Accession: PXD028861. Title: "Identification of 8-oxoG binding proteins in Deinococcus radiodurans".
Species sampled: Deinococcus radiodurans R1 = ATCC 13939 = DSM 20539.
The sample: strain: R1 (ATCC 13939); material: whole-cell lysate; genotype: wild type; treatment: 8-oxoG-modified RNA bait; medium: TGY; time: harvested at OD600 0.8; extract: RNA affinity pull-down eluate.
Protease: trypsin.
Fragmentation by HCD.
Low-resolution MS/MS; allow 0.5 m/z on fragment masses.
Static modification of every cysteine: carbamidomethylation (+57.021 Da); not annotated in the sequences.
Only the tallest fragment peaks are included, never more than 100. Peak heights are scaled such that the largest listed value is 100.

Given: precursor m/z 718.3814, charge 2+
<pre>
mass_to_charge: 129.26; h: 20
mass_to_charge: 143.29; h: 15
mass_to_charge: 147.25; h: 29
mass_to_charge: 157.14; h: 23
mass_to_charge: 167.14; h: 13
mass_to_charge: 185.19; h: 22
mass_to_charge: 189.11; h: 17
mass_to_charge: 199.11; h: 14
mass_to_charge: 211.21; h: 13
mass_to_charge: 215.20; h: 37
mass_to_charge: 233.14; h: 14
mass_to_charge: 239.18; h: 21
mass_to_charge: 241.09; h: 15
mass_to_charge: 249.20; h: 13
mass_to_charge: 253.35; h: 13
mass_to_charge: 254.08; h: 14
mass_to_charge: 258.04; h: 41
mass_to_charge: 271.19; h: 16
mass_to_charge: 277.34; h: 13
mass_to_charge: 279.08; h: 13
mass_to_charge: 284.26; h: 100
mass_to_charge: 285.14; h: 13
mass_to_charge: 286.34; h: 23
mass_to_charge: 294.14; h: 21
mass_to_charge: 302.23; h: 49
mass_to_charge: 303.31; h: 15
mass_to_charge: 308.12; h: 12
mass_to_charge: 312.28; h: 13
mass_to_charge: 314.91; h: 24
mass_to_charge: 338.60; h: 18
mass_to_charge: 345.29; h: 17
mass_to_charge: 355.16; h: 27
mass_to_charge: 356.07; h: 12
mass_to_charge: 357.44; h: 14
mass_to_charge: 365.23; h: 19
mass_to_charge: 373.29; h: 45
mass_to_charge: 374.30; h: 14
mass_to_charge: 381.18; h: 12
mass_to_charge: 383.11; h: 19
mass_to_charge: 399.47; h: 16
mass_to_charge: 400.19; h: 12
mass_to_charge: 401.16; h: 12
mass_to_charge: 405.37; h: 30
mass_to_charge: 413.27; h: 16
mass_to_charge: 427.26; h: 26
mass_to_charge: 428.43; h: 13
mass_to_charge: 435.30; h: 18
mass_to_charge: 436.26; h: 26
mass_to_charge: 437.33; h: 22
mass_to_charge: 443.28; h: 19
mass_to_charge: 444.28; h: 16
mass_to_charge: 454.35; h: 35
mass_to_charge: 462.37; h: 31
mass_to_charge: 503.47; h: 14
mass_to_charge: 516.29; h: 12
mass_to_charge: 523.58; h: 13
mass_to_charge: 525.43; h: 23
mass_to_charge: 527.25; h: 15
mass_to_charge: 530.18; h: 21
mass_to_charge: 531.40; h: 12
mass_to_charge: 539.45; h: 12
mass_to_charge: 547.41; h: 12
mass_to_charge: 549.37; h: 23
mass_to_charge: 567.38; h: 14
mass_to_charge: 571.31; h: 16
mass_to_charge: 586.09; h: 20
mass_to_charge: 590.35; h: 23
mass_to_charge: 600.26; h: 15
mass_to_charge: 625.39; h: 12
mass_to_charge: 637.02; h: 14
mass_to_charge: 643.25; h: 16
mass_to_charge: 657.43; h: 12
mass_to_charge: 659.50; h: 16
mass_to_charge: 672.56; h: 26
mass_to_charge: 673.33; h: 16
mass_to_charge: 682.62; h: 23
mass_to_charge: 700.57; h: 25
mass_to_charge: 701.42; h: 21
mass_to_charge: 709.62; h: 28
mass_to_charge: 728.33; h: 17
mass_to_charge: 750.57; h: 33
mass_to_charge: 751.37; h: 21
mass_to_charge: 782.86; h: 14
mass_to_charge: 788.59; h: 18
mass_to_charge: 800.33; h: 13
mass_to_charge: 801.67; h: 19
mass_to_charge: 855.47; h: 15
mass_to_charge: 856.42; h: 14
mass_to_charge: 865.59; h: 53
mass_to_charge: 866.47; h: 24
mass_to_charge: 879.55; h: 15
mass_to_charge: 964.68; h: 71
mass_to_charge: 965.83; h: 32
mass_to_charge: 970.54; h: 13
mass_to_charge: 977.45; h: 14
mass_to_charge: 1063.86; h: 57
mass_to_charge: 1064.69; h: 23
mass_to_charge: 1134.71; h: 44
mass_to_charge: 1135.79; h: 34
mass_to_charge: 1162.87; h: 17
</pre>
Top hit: STLAVVDAAWQFK [near certain]
Elemental formula: C67H102N16O19; Calculated mass: 1434.7507 Da; Error: -1.7 ppm; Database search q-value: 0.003; From protein: Uncharacterized protein (DR_B0089, Q9RZN4); Protein's organism: Deinococcus radiodurans; Order taken from the database: S1-T2, A8-F12
Fragment ions:
y_1: 147.25
y_6: 750.57
y_7: 865.59
y_8: 964.68
y_9: 1063.86
y_10: 1134.71
b_2: 189.11
b_3: 302.23
b_4: 373.29
y_1-H2O: 129.26
y_3-NH3: 405.37
b_3-H2O: 284.26
b_5-H2O: 454.35
p-H2O^2: 709.62
b_4+i: 374.30
y_6+i: 751.37
y_7+i: 866.47
y_8+i: 965.83
y_9+i: 1064.69
y_10+i: 1135.79